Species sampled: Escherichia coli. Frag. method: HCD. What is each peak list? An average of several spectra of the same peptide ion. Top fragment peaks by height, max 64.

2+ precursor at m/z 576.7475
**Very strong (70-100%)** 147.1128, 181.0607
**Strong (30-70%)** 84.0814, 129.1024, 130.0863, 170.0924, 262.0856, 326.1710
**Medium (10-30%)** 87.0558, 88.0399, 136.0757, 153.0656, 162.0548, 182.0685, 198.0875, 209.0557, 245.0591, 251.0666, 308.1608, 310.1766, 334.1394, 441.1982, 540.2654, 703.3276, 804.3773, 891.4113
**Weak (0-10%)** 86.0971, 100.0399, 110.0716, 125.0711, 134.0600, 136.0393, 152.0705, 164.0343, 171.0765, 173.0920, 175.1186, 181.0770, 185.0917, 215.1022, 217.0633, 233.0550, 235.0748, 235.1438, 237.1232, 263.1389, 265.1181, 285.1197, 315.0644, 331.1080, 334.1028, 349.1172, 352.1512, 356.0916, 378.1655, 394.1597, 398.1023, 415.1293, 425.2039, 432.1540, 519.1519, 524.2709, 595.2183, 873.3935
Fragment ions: 147.1128 is y1 | 326.1710 is y2 | 262.0856 is b2 | 130.0863 is y1-17 | 129.1024 is y1-18 | 84.0814 is imm. K-17 | 136.0757 is imm. Y | 441.1982 is y3 | 245.0591 is b2-17 | 198.0875 is b2-64 | 891.4113 is y7 | 88.0399 is imm. D | 540.2654 is y4 | 87.0558 is a1 | 703.3276 is y5 | 804.3773 is y6 | 308.1608 is y2-18 | 334.1394 is internal-STY-18 | 235.1438 is internal-YV-28 | 432.1540 is b4-18 | 378.1655 is internal-YVD | 285.1197 is b3-64 | 352.1512 is internal-STY | 237.1232 is internal-TY-28 | 265.1181 is internal-TY | 263.1389 is internal-YV | 215.1022 is internal-VD | 394.1597 is internal-VDY[+15.9949] | 217.0633 is internal-M[+15.9949]S-18 | 331.1080 is b3-18 | 349.1172 is b3 | 235.0748 is internal-M[+15.9949]S | 873.3935 is y7-18 | 595.2183 is b5-18
Sequence: NM[+15.9949]STYVDY[+15.9949]K
Conf.: very high, 99%
Modified residues: oxidation on M2 and oxidation on Y8
Elemental formula: C49H73N11O19S
Calculated monoisotopic mass: 1151.4805 Da
Intensity explained: 64%
Bonds covered: 7 of 8
Residues the ladder does not order: N1-M2